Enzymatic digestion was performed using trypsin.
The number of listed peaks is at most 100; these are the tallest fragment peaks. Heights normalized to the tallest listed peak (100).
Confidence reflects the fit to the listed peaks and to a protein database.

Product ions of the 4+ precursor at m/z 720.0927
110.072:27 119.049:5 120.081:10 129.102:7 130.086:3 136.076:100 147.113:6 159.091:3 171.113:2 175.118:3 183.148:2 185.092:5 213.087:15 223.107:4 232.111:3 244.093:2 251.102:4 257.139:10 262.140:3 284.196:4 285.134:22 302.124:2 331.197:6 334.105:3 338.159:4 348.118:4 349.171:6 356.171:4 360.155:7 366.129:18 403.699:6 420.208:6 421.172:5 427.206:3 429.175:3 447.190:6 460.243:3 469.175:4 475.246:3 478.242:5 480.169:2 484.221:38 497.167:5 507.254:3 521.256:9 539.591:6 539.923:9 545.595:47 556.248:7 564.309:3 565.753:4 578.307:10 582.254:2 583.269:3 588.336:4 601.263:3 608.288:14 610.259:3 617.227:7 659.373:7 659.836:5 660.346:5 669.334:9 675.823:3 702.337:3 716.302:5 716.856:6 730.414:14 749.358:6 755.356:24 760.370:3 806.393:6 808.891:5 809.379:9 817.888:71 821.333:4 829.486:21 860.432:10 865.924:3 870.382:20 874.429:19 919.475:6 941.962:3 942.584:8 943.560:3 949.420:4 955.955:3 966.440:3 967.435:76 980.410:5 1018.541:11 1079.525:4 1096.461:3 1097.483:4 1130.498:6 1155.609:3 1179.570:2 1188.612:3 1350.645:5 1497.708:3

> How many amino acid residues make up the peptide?
It has 25 residues.

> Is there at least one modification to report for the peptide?
The answer is no.

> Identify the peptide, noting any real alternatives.
HFAAELHIVHYNSDLYPDFSTASDK
Chance of being right: 0.99

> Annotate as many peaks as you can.
110.07 is Imm-H, 120.08 is Imm-F, 129.10 is y1-H2O+, 130.09 is y1-NH3+, 136.08 is Imm-Y, 147.11 is y1+, 185.09 is PD-CO internal, 213.09 is PD internal, 257.14 is a2+, 262.14 is y2+, 285.13 is b2+, 338.16 is b3-H2O+, 349.17 is y3+, 356.17 is b3+, 360.16 is PDF internal, 403.70 is b7++, 420.21 is y4+, 427.21 is b4+, 447.19 is PDFS internal, 460.24 is b8++, 478.24 is b12+++, 480.17 is YNSD internal, 484.22 is y9++, 507.25 is b13+++, 521.26 is y5+, 545.60 is b14+++, 556.25 is b5+, 565.75 is y10++, 578.31 is b10++, 608.29 is y6+, 659.84 is b11++, 669.33 is b6+, 716.86 is b12++, 755.36 is y7+, 760.37 is b13++, 806.39 is b7+, 808.89 is b14-H2O++, 809.38 is b14-NH3++, 817.89 is b14++, 865.92 is b15-NH3++, 870.38 is y8+, 874.43 is b15++, 919.48 is b8+, 949.42 is y9-H2O+, 955.96 is b16++, 967.44 is y9+, 1018.54 is b9+, 1130.50 is y10+, 1155.61 is b10+